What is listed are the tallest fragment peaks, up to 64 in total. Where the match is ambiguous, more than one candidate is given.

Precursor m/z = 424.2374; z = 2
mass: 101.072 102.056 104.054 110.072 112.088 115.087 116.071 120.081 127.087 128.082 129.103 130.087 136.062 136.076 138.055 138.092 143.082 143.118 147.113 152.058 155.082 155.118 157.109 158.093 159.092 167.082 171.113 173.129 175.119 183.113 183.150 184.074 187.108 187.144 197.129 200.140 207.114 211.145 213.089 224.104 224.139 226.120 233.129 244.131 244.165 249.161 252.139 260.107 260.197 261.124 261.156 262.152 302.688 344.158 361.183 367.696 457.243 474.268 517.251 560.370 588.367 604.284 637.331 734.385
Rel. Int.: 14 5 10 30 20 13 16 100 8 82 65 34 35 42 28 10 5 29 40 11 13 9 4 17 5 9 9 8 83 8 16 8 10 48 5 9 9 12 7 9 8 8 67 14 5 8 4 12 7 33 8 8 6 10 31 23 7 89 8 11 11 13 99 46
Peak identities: [(637.33, "y5"), (474.27, "y4"), (175.12, "y1"), (734.39, "y6"), (136.08, "Imm-Y"), (361.18, "y3"), (367.70, "y6++"), (112.09, "Imm-R-NH3"), (158.09, "y1-NH3"), (183.15, "a2"), (211.15, "b2"), (344.16, "y3-NH3"), (457.24, "y4-NH3"), (102.06, "Imm-E"), (157.11, "y1-H2O")]
First choice: IPYLGER
Probability correct: 99%
Precursor mass error: +0.3 ppm; Explained intensity: 35%; Bonds covered: 5 of 6; Protein match: Cytochrome b-c1 complex subunit 10, mitochondrial (NCU16844, V5IP95); Position in protein: 72-78; Protein's organism: Neurospora crassa; Neutral mass: 846.460 Da

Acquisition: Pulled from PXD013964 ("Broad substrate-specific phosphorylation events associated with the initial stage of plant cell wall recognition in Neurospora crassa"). Origin (species): Neurospora crassa. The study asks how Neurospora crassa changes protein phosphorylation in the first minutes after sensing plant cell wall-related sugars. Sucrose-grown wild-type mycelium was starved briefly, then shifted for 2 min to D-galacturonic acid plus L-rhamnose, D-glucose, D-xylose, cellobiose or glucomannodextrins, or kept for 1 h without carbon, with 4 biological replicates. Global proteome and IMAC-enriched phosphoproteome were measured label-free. Conditions of this sample: strain: FGSC 2489; genotype: wild type; medium: Vogel's salts, pre-grown on 2% sucrose; treatment: D-xylose; dose: 2 mM; time: 2 minute; extract: IMAC phosphopeptide enrichment. Proteins were proteolysed with trypsin. MS instrument: Q Exactive.